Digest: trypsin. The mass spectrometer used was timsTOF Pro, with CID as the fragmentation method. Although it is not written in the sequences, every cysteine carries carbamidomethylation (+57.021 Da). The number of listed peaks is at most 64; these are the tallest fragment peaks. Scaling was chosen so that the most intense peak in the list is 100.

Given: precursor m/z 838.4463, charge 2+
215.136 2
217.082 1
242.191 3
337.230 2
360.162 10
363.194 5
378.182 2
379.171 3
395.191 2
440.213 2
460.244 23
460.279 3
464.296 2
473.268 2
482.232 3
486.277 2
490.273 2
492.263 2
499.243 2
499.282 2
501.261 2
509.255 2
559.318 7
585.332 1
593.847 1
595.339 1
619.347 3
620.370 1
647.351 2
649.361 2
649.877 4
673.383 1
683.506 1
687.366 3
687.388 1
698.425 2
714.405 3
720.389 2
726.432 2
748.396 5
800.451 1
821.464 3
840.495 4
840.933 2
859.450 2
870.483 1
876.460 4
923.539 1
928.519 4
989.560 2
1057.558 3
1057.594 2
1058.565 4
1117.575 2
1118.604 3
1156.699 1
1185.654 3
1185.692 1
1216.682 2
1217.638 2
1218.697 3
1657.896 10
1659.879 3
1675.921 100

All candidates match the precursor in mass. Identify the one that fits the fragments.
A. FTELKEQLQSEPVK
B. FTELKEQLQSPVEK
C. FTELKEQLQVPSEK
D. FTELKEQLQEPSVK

Which one? C, FTELKEQLQVPSEK. b and y ions matched in the spectrum: 11 for A, 11 for B, 13 for C and 11 for D.

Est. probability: 0.99
Fragment ions:
  363.194 y3
  460.244 y4
  559.318 y5
  687.366 y6
  800.451 y7
  928.519 y8
  1057.558 y9
  1185.654 y10
  649.877 y11++
  714.405 y12++
  619.347 b5
  748.396 b6
  876.460 b7
  1117.575 b9
  1216.682 b10
  360.162 b3-H2O
  1058.565 y9 iso1